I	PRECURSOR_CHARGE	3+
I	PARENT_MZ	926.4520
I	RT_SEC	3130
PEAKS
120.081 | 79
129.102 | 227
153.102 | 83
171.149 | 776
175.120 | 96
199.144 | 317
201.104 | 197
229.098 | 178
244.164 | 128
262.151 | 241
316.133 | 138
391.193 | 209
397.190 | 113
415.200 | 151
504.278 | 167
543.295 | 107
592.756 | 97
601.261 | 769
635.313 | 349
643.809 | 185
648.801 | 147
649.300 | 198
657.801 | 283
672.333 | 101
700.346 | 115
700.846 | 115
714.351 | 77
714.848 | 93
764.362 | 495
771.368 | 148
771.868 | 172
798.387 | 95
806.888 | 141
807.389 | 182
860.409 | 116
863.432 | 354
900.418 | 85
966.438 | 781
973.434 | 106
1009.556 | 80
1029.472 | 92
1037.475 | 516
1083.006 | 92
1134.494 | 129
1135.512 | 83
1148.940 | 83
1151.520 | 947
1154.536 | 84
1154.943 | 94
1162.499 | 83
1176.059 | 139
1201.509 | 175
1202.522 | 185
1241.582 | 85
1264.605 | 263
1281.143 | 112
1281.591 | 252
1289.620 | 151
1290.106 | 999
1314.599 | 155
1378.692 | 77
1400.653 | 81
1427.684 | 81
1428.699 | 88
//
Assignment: VVPMSVKEGN(+0.98)GEGDLLNACVEMLESR (0.75)
Observed mass: 2776.334 Da
Ion assignments: {"a2": 171.149, "y1": 175.120, "b2": 199.144, "y2": 262.151, "int PMS": 316.133, "y3": 391.193, "int VPMS": 415.200, "y4": 504.278, "int PMSVK": 543.295, "y5": 635.313, "y6": 764.362, "y7": 863.432, "y8": 966.438, "y9": 1037.475, "y20^2": 1083.006, "y10-NH3": 1134.494, "y10": 1151.520, "y22^2": 1176.059, "y23^2": 1241.582, "y11": 1264.605, "y24-NH3^2": 1281.591, "y24^2": 1290.106, "b14": 1400.653}

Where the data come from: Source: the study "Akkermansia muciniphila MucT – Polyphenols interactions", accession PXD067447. The origin of the sample is Akkermansia muciniphila ATCC BAA-835. Experimental condition: strain: MucT (ATCC BAA-835); material: cells; medium: basal medium; treatment: vehicle control; time: 12 h. The peptides result from digestion with trypsin. MS/MS on Orbitrap Exploris 480, fragmentation by HCD.